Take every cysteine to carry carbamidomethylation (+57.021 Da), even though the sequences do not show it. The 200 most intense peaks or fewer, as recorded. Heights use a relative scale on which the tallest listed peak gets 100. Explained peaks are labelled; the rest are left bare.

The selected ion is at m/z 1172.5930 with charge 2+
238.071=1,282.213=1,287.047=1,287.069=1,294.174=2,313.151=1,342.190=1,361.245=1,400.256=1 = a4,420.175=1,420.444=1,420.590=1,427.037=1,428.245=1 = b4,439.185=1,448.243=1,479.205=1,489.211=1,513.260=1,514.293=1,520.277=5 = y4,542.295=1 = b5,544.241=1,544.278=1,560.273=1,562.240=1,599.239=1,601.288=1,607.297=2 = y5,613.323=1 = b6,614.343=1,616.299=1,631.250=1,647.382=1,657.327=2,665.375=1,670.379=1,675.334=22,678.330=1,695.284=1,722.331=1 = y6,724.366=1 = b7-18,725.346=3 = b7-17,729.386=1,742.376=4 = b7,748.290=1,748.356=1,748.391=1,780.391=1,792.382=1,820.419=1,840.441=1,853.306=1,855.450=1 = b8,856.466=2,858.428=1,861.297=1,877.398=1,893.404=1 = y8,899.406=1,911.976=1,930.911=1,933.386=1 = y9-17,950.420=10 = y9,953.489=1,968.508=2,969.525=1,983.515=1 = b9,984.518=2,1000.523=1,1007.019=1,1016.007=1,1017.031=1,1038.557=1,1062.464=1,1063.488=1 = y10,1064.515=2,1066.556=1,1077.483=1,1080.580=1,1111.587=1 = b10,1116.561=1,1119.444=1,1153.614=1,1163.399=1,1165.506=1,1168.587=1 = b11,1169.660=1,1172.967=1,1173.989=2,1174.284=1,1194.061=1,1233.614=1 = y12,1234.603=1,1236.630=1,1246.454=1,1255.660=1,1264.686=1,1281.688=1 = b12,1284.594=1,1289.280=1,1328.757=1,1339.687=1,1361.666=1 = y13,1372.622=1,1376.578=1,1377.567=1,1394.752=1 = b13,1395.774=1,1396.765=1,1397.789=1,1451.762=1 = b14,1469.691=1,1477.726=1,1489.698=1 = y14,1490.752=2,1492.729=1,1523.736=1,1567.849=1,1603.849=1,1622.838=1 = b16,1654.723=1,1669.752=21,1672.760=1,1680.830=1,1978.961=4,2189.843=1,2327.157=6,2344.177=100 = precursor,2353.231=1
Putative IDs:
#1 ISNINAEIQQGLLGGNN(+0.98)SPEFK - uncertain
#2 ISNINAEIQQGLLGGN(+0.98)NSPEFK - uncertain
Positional isomers that this scan does not fully resolve.
Protein: Sperm equatorial segment protein 1 (Spesp1, Q9D5A0)
Residues: 263-284
Organism: Mus musculus

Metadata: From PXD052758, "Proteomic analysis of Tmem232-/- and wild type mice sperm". The sample material stems from Mus musculus. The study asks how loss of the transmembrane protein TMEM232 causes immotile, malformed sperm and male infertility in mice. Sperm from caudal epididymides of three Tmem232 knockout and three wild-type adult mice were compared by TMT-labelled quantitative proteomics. Peptides were produced with trypsin as the protease. MS instrument: timsTOF Pro. Charge deconvolution was applied to those fragments whose charge was readable.